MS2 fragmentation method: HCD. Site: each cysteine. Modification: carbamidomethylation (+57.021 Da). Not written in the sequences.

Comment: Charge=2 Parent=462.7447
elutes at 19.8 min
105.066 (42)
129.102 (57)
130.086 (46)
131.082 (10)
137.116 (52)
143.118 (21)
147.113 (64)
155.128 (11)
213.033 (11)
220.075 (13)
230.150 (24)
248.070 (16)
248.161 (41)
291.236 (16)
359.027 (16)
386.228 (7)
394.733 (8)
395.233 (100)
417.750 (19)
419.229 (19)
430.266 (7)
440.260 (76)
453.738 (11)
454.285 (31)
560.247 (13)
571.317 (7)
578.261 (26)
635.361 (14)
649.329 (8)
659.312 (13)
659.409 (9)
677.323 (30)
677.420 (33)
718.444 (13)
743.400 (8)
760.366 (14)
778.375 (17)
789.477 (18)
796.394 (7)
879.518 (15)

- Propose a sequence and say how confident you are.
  {"SCKTTVTK": 0.99}

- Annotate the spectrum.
  - y1-H2O, 129.10
- y1-NH3, 130.09
- y1, 147.11
- a2, 220.08
- y2-H2O, 230.15
- b2, 248.07
- y2, 248.16
- y7^2, 419.23
- y4-H2O, 430.27
- parent-H2O^2, 453.74
- b5-H2O, 560.25
- b5, 578.26
- b6-H2O, 659.31
- y6-H2O, 659.41
- b6, 677.32
- y6, 677.42
- b7-H2O, 760.37
- b7, 778.38

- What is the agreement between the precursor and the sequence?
  A theoretical m/z of 462.7446 puts the error at +0.2 ppm.

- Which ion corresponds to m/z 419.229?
  m/z: 419.229 | Ion: y7^2 | Description: the last 7 residues (CKTTVTK), charge 2+